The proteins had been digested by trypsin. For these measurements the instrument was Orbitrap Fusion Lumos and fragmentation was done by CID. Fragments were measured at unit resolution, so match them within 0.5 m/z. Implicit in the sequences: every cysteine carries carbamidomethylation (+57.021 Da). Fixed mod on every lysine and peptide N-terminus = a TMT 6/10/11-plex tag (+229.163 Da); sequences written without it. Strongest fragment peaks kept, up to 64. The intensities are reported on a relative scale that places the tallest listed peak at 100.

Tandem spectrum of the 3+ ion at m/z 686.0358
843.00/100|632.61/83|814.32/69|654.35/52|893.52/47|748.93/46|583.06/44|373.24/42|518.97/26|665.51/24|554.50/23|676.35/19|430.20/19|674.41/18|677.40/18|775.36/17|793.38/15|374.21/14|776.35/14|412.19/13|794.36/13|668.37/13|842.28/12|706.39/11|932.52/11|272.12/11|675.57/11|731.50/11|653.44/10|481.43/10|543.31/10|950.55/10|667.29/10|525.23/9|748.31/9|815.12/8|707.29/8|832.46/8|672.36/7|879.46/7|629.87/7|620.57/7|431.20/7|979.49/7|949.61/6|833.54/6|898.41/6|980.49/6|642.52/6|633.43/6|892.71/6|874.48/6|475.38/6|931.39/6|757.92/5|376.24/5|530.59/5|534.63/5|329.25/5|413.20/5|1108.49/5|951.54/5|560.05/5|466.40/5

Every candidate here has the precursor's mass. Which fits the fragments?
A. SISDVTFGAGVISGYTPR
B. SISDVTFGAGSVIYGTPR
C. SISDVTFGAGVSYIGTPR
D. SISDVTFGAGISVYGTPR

SISDVTFGAGVSYIGTPR, candidate C.

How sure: 0.99
Fragment ions: y2 272.12, y3 373.24, y4 430.20, y5 543.31, y6 706.39, y7 793.38, y9 949.61, y9(2+) 475.38, b5 731.50, b6 832.46, b7 979.49, b9(2+) 554.50, b10(2+) 583.06, b11(2+) 632.61, b12(2+) 676.35, b15(2+) 842.28, y5-H2O 525.23, y7-H2O 775.36, y8-H2O 874.48, y13-H2O(2+) 654.35, y4-H2O or b2-H2O 412.19, y16(2+) or b14(2+) 814.32, b17-H2O(2+) or y9-NH3 932.52, y3 M+1 374.21, y4 M+1 431.20